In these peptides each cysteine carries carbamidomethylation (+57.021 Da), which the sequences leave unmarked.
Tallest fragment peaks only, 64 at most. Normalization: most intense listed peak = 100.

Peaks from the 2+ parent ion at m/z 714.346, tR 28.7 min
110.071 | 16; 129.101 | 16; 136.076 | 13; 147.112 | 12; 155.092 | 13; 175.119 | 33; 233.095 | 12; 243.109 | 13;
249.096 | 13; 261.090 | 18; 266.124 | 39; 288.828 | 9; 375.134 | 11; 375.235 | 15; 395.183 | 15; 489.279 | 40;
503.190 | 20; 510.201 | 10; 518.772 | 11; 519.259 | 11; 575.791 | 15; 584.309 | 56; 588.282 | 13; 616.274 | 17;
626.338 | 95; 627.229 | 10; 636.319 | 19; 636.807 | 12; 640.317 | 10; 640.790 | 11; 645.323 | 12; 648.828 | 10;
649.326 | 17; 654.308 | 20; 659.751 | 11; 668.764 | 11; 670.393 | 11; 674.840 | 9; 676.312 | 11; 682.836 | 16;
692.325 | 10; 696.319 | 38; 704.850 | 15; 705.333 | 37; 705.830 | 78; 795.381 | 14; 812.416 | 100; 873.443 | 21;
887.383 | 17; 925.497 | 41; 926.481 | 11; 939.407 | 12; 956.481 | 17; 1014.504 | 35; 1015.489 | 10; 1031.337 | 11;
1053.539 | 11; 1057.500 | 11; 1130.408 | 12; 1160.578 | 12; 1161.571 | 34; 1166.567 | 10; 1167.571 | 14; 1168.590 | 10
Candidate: MENQLWHNTVR - 0.99
Modified residues: none
Theoretical neutral mass: 1426.6776 Da
Explained intensity: 52%
Measured neutral mass: 1426.677 Da
Residues whose order the peaks leave open: T9-V10
Fragment assignments:
175.119 y1
375.235 y3
489.279 y4
626.338 y5
812.416 y6
925.497 y7
584.309 y9^2+
648.828 y10^2+
261.090 b2
375.134 b3
503.190 b4
616.274 b5
939.407 b7
795.381 y6-NH3
518.772 y8-NH3^2+
575.791 y9-NH3^2+
640.317 y10-NH3^2+
233.095 a2
588.282 a5
705.333 precursor-H2O^2+
705.830 precursor-NH3^2+
243.109 int. NQ
110.071 Imm-H

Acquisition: The sample: run type: standard. MS/MS fragmentation: HCD. Material: synthetic peptides.